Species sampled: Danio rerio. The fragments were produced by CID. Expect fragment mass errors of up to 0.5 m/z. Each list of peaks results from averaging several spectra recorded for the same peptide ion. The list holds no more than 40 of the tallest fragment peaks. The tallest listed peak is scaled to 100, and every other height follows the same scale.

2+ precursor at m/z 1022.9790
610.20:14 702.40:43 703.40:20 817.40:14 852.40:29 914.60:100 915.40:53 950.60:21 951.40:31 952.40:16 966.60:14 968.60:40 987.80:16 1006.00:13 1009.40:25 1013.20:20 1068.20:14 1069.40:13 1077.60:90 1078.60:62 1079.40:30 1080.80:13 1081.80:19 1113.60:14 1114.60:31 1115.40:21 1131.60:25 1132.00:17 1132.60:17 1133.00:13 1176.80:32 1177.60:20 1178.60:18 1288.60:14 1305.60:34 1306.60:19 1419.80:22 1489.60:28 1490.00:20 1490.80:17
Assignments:
702.40 y5
817.40 y6 +D
914.60 y7 +P
1077.60 y8 +Y
1176.80 y9 +V
1305.60 y10 +E
1489.60 y12 +AL
968.60 b10
1131.60 b11 +Y
1288.60 y10-NH3
610.20 b7-NH3
852.40 b9-NH3
950.60 b10-H2O
1113.60 b11-H2O
1114.60 b11-NH3
703.40 y5 isotope
915.40 y7 isotope
1078.60 y8 isotope
1115.40 b11-NH3 isotope
1306.60 y10 isotope
Possible peptides:
* NGPMGVALEVYPDFMNYK (probable)
Modifications: none
Elemental formula: C93H137N21O27S2
Intensity explained: 66%
Cleavages seen: 7 of 17
Order taken from the database: N1-V6, A7-L8, F14-K18